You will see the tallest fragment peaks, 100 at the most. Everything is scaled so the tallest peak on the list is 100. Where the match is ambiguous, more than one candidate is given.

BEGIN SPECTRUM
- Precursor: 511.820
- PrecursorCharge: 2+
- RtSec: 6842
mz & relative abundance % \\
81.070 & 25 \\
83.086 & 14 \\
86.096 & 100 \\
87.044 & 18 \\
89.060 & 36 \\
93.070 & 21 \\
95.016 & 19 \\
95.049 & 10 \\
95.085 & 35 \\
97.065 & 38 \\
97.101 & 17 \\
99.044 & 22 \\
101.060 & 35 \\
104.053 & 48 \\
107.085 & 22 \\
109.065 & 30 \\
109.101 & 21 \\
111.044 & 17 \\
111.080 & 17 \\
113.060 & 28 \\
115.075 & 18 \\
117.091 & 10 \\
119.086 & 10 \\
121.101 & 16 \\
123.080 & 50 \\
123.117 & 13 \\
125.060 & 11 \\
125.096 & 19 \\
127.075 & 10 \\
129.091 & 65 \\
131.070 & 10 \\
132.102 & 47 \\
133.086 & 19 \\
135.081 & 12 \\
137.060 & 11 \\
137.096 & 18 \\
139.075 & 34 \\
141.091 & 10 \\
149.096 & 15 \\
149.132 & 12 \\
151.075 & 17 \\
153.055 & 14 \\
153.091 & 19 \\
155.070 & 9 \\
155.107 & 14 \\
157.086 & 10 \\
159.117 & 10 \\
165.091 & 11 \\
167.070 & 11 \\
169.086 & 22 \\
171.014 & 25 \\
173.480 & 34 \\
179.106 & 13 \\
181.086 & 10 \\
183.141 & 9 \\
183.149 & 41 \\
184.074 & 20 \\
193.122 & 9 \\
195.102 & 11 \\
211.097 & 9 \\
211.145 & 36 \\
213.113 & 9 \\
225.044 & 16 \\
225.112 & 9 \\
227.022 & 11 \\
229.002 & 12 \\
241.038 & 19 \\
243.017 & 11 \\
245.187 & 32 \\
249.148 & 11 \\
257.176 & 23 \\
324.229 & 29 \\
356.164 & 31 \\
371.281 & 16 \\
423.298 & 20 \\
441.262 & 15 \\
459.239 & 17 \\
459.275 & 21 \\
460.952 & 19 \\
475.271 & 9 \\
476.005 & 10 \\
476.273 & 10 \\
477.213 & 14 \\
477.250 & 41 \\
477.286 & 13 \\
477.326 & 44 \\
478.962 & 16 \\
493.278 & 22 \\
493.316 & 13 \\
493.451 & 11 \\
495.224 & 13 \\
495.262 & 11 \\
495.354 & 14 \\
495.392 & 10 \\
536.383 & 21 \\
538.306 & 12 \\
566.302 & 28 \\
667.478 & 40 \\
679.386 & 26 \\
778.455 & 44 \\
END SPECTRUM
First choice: [Gln->pyro-Glu]-QLMPIIVLI (fairly high, 95%)
Mods: cyclisation to pyroglutamate on the N-terminus
Elemental formula: C50H87N9O11S
Calculated monoisotopic mass: 1021.6246 Da
Source protein: DnaJ homolog subfamily B member 14 (DNAJB14, Q8TBM8)
Position in protein: 252-260
Neutral mass: 1021.625 Da
Marked peaks: 132.102 (y1); 245.187 (y2); 667.478 (y6); 356.164 (b3); 566.302 (b5); 679.386 (b6); 778.455 (b7); 538.306 (a5); 86.096 (immonium L/I); 104.053 (immonium M)

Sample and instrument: The biological material was derived from Homo sapiens. Sample details: run type: fraction series; strain: SK-N-MC expressing HLA-A*02:01; material: cells; health: Ewing sarcoma; treatment: interferon gamma; dose: 100 IU/mL; time: 24 h; extract: HLA class I peptides (bb7.2 immunoprecipitation); fraction: 8. These are peptides measured without any protease digest. Instrument used: Orbitrap Fusion. Fragmentation used: HCD.